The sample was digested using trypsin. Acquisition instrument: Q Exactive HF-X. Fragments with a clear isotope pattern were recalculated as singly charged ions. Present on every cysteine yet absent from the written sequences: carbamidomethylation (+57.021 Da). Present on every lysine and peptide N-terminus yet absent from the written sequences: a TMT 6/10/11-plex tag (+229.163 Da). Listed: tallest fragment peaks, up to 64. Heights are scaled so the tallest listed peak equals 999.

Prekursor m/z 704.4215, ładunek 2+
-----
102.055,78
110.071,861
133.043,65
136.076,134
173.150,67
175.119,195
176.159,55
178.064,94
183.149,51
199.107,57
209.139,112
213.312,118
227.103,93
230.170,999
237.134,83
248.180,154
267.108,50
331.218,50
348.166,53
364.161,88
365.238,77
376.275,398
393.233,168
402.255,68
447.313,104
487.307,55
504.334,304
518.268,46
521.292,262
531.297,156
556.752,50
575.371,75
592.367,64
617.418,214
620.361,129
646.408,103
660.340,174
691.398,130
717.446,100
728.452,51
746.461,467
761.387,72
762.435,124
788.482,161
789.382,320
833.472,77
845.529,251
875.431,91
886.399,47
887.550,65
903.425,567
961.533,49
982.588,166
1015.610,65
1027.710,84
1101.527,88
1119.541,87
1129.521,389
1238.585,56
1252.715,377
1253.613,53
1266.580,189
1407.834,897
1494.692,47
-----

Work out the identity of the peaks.
376.275 → y1 +K
447.313 → y2 +A
575.371 → y3 +Q
646.408 → y4 +A
717.446 → y5 +A
788.482 → y6 +A
887.550 → y7 +V
1015.610 → y8 +Q
393.233 → b1 +Y
521.292 → b2 +Q
620.361 → b3 +V
691.398 → b4 +A
762.435 → b5 +A
833.472 → b6 +A
961.533 → b7 +Q
365.238 → a1
592.367 → a3
1407.834 → parent
136.076 → Y immonium
230.170 → cleaved tag

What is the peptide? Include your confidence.
#1 YQVAAAQAK (prob. 0.99)

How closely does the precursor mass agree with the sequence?
The m/z should be 704.4216 in theory, so the error is -0.2 ppm.

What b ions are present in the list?
b1, b2, b3, b4, b5, b6 and b7.

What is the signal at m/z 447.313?
The ion y2 gives the peak at m/z 447.313; it corresponds to the last 2 residues (AK), charge 1+.

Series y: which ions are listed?
y1, y2, y3, y4, y5, y6, y7 and y8.